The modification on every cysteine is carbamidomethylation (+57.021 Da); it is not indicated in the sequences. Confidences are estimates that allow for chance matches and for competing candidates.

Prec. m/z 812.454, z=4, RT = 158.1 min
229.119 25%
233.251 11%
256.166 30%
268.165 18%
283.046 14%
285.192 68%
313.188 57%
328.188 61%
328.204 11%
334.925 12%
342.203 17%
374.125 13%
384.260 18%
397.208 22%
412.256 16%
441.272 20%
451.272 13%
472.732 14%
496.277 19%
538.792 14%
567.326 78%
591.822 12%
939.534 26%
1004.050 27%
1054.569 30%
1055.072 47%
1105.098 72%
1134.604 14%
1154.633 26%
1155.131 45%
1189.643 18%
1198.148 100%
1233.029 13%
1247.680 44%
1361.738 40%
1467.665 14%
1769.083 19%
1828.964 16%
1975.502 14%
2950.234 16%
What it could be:
1) GVGVVLDIVSVTTESLLQALRDVLSDTRYK - probable
PTMs: none; Bonds covered: 10 of 29; From protein: glucuronosyltransferase (LOC115573261, A0A671YTP2); Location: 397-426; Species: Sparus aurata; Neutral mass: 3245.787 Da; Residues whose order the peaks leave open: G1-V4, D7-I8, E14-D26, T27-K30
Fragment matches:
y4 567.33
y17^2 1004.05
y18^2 1054.57
y19^2 1105.10
y20^2 1154.63
y21^2 1198.15
y22^2 1247.68
y24^2 1361.74
b4 313.19
b5 412.26
y21-17^2 1189.64
a4 285.19
a5 384.26
int. LD 229.12
int. VGV 256.17
int. VLD 328.19
int. LDI 342.20
int. VLDI 441.27
y18^2 M+1 1055.07
y20^2 M+1 1155.13

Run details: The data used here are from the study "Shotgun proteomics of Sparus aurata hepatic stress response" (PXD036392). Species of origin: Sparus aurata. Experimental condition: material: liver; trial: overcrowding; time: 54 days. Proteins were cut into peptides with trypsin. MS instrument: Q Exactive.